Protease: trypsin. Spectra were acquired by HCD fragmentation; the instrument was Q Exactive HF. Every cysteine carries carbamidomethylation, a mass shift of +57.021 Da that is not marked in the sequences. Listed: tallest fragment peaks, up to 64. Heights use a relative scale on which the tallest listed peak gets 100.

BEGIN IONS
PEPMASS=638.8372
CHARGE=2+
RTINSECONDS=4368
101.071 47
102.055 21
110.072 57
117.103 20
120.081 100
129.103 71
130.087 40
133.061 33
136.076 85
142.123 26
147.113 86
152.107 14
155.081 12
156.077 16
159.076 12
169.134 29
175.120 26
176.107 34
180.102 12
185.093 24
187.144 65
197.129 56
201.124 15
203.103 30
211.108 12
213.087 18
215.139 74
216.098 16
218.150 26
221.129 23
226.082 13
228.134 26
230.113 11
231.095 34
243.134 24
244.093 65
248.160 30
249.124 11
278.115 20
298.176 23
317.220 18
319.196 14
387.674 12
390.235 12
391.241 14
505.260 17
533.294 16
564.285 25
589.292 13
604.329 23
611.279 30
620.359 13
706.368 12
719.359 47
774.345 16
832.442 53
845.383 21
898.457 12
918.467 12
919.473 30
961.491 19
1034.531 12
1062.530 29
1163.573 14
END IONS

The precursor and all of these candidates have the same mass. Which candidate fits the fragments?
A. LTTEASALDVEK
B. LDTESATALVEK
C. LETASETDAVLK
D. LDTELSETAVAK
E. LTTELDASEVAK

E, namely LTTELDASEVAK.

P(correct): 0.99
Assignments:
102.055,E immonium
129.103,y(1)-H2O
130.087,y(1)-NH3
147.113,y(1)
187.144,a(2)
197.129,b(2)-H2O
201.124,y(2)-NH3
215.139,b(2)
218.150,y(2)
298.176,b(3)-H2O
317.220,y(3)
533.294,y(5)
604.329,y(6)
719.359,y(7)
832.442,y(8)
961.491,y(9)
1062.530,y(10)
1163.573,y(11)